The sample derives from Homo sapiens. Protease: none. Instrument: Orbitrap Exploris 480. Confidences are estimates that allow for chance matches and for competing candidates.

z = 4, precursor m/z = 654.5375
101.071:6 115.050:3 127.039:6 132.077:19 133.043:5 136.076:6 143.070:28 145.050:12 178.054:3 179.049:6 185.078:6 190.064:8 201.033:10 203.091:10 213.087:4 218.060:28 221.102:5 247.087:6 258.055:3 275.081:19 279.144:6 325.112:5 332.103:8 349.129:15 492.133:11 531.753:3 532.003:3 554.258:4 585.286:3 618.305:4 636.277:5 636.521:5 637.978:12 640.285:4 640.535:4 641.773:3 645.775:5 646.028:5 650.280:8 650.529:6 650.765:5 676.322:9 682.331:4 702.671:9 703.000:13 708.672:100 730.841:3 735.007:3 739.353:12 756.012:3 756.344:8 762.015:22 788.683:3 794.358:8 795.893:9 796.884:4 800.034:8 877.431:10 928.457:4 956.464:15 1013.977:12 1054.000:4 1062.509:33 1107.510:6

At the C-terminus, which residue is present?
Cysteine [C].

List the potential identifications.
GC(+57.02)NC(+57.02)PDGTYLNQKGEC(+57.02)VRKAQC(+57.02)
Confidence in the match: 0.99

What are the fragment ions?
101.07 -> Q immonium, 133.04 -> C(cam) immonium, 136.08 -> Y immonium, 179.05 -> y1, 190.06 -> a2, 213.09 -> PD internal, 218.06 -> b2, 247.09 -> C(+57.02)N-CO internal, 275.08 -> C(+57.02)N internal, 332.10 -> b3, 492.13 -> b4, 554.26 -> y9^2, 585.29 -> y14^3, 618.31 -> y10^2, 637.98 -> y16^3, 640.29 -> y21^4, 640.54 -> y21^4 M+1, 650.28 -> prec-NH3^4, 650.53 -> prec-NH3^4 M+1, 676.32 -> y17^3, 682.33 -> y11^2, 708.67 -> y18^3, 730.84 -> y12-NH3^2, 739.35 -> y12^2, 762.02 -> y19^3, 795.89 -> y13^2, 800.03 -> y20^3, 877.43 -> y14^2, 956.46 -> y16^2, 1013.98 -> y17^2, 1054.00 -> y18-NH3^2, 1062.51 -> y18^2, 1107.51 -> y9